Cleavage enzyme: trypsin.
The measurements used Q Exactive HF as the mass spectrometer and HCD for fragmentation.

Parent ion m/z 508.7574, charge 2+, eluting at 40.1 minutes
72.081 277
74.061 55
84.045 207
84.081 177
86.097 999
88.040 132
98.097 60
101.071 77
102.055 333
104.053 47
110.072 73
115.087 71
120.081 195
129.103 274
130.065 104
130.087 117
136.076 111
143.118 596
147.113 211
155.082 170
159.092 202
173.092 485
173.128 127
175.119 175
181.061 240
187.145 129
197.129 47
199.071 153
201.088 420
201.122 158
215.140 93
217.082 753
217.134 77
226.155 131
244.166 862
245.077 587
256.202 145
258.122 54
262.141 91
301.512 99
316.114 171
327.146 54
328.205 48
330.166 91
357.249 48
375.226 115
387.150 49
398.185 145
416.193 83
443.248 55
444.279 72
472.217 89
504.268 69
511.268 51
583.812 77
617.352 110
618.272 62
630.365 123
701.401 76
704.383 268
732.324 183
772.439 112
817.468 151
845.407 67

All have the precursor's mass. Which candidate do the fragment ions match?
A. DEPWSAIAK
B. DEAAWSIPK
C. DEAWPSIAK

The answer is DEAAWSIPK, option B. Matched b and y fragment ions: 3 for A, 10 for B and 5 for C.

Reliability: 99%
What each peak is: y1 147.113, y2 244.166, y3 357.249, y4 444.279, y5 630.365, y6 701.401, y7 772.439, b2 245.077, b3 316.114, b4 387.150, y1-H2O 129.103, y1-NH3 130.087, y2-H2O 226.155, a1 88.040, a2 217.082, int. AAWS 416.193, immonium E-H2O 84.045, immonium K-NH3 84.081, immonium L/I 86.097, immonium E 102.055, immonium W 159.092